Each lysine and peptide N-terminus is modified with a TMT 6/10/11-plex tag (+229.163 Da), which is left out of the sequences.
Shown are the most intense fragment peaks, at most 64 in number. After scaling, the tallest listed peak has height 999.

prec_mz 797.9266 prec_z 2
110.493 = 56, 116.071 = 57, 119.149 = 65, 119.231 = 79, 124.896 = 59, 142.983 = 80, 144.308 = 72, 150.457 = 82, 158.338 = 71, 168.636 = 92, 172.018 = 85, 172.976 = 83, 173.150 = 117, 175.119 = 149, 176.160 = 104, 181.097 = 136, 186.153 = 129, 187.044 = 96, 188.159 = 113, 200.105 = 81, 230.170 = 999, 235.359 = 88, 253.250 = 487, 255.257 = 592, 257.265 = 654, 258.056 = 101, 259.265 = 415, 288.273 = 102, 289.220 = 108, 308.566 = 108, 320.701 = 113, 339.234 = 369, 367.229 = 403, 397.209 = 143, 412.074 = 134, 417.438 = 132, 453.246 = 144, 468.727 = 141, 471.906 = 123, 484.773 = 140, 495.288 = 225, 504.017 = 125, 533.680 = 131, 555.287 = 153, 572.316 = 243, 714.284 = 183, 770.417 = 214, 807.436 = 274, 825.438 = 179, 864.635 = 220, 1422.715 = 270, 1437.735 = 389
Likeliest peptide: HQSAATPTPTAGAR - 90%
Mods: only the fixed ones
Calculated monoisotopic mass: 1593.8426 Da
Species: Pisum sativum
Precursor neutral mass: 1593.839 Da
Peak labels: 230.170: whole tag; 367.229: b1; 339.234: a1; 807.436: b6-H2O; 572.316: y6; 495.288: b2; 770.417: y8; 825.438: b6; 555.287: y6-NH3; 175.119: y1; 397.209: TPTP internal; 200.105: AGA internal

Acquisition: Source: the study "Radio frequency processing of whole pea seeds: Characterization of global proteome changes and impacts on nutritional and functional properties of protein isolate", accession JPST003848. This sample is of Lathyrus oleraceus subsp. oleraceus origin. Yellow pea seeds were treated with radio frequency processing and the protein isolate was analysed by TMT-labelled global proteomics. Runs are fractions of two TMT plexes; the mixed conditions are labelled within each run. The sample: material: seed protein isolate. Digestion: trypsin. The spectra were recorded on Q Exactive.